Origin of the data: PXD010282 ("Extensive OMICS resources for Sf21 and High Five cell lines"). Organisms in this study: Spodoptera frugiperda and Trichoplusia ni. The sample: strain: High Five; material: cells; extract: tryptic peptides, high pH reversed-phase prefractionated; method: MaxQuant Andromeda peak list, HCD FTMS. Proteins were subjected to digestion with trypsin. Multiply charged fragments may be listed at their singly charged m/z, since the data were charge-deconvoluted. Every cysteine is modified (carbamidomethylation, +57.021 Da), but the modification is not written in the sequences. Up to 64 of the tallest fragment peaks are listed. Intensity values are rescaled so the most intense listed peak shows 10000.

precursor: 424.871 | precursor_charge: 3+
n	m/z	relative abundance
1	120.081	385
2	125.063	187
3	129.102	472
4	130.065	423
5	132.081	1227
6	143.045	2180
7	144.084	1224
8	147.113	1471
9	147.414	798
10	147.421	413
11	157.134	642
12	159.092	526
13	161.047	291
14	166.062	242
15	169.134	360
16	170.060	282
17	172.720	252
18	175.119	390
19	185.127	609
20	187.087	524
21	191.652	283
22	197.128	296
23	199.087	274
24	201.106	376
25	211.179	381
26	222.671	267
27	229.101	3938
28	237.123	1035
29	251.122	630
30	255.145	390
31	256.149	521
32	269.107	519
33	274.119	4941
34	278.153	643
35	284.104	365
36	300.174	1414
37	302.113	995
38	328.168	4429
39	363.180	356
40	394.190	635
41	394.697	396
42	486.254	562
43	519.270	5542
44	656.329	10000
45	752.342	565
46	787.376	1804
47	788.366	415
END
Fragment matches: y6 at 656.329, y5 at 519.270, a2 at 274.119, y7 at 787.376, b2 at 302.113, AL-CO internal at 157.134, y7²⁺ at 394.190, AL internal at 185.127, y9²⁺ at 486.254, imm(W) at 159.092, MH internal at 269.107, y1 at 175.119, b2-H2O at 284.104, y3 at 363.180
Interpretation: DWALMHGVGMR
Probability: 99%
PTMs: none
Calculated mass: 1271.5903 Da
Bonds covered: 6 of 10
Organism: Trichoplusia ni